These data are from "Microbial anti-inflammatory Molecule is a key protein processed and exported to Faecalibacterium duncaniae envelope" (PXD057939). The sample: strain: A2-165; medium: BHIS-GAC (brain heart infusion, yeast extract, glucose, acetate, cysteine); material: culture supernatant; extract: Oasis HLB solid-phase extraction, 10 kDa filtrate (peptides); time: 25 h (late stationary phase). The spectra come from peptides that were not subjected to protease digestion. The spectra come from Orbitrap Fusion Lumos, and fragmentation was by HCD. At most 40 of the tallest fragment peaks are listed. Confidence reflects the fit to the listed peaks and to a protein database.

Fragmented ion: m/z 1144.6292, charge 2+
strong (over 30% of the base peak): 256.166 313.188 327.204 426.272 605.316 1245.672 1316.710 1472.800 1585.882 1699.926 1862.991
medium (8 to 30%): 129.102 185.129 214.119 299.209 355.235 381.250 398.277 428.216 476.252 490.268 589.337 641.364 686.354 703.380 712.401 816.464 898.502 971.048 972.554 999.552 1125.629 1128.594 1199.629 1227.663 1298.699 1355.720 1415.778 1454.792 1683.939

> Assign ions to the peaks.
b2 at 185.129; int(AAA) at 214.119; b3 at 256.166; a4 at 299.209; int(AAAV) at 313.188; b4 at 327.204; a5 at 398.277; b5 at 426.272; int(VYNL) at 490.268; b6 at 589.337; y5 at 605.316; int(PTKNTV) at 641.364; b7-NH3 at 686.354; b7 at 703.380; b8 at 816.464; b19++ at 971.048; b10 at 972.554; y11-H2O at 1227.663; y11 at 1245.672; y12-H2O at 1298.699; y12 at 1316.710; y13 at 1415.778; y14-H2O at 1454.792; y14 at 1472.800; y15 at 1585.882; b17 at 1683.939; y16 at 1699.926; y17 at 1862.991

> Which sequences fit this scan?
IAAAVYNLGVAPTKNTVKETEV, 0.99

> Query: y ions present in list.
y5, y11, y12, y13, y14, y15, y16 and y17.